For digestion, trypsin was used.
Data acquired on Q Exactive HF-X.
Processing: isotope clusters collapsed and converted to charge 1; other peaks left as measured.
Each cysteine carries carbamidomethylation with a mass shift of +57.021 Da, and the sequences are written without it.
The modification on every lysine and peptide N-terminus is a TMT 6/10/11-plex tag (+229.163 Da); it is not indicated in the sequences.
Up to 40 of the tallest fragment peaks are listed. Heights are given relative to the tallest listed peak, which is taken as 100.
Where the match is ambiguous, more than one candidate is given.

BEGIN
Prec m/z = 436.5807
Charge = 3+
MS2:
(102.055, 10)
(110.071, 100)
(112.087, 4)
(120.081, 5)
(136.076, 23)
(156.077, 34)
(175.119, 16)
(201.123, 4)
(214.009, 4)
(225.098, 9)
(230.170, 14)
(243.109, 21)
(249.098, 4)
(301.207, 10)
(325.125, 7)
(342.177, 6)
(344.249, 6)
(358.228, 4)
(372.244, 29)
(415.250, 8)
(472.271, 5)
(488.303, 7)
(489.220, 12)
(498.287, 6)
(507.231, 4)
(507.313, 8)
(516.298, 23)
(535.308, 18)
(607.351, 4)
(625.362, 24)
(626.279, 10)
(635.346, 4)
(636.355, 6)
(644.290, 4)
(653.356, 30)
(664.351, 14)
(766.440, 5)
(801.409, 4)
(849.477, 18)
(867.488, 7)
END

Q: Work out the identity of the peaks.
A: 156.08 [y1], 243.11 [y2], 342.18 [y3], 358.23 [b1], 415.25 [b2], 516.30 [b3], 653.36 [b4], 766.44 [b5], 867.49 [b6], 225.10 [y2-H2O], 498.29 [b3-H2O], 635.35 [b4-H2O], 849.48 [b6-H2O], 488.30 [a3], 625.36 [a4], 201.12 [internal TV], 110.07 [Imm-H], 230.17 [tag ion]

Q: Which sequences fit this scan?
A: QGTHITVVSH (near certain)

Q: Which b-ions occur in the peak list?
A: b1, b2, b3, b4, b5 and b6.

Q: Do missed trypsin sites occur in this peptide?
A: Missed cleavages: none.

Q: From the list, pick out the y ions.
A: y1, y2 and y3.

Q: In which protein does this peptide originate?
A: Pyruvate dehydrogenase E1 component subunit beta, mitochondrial (PDHB, P11177), residues 233 to 242.